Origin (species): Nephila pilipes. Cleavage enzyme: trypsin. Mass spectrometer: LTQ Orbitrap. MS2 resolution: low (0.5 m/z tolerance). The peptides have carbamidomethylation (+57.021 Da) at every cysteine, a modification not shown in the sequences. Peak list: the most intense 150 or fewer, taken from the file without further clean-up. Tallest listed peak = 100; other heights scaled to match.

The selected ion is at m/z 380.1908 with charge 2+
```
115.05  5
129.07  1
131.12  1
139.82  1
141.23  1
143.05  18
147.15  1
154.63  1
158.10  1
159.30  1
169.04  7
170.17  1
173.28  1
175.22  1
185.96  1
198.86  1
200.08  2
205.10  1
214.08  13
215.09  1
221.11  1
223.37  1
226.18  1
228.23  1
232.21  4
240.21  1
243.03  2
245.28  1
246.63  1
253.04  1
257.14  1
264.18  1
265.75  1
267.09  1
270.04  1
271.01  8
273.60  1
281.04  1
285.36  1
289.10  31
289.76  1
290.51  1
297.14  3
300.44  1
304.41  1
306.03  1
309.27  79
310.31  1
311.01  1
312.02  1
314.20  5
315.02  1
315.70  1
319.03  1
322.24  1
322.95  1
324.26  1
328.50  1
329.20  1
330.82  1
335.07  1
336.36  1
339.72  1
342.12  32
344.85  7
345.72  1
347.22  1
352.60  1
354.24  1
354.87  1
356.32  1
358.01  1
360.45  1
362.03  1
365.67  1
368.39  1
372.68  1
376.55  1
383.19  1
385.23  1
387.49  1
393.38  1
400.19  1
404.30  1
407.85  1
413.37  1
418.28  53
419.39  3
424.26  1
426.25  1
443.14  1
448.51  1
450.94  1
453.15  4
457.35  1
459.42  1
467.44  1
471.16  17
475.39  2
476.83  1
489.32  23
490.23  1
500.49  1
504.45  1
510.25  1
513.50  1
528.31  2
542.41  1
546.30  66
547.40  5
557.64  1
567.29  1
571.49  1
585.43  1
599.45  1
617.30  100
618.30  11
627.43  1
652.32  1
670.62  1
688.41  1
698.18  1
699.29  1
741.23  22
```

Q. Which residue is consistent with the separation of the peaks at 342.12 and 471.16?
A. gap=129.04; residue=glutamate (E); residue mass=129.04

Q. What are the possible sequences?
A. AAAGAEGGR
Reliability: confident

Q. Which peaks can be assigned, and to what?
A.
mz,ion
617.30,y7
309.27,y7²⁺
546.30,y6
418.28,y4
342.12,b5
289.10,y3
489.32,y5
143.05,b2
471.16,b6
214.08,b3
618.30,y7 isotope
344.85,y8²⁺
547.40,y6 isotope
314.20,a5
115.05,a2
453.15,b6-H2O
232.21,y2
419.39,y4 isotope
490.23,y5 isotope

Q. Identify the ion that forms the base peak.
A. That peak, m/z 617.30, is y7: the last 7 residues (AGAEGGR), charge 1+.

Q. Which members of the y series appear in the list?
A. y2, y3, y4, y5, y6, y7 and y8.

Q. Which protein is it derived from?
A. Major ampullate spidroin 3B variant 1 (MaSp3B1, A0A8X6QY90), residues 207 to 215.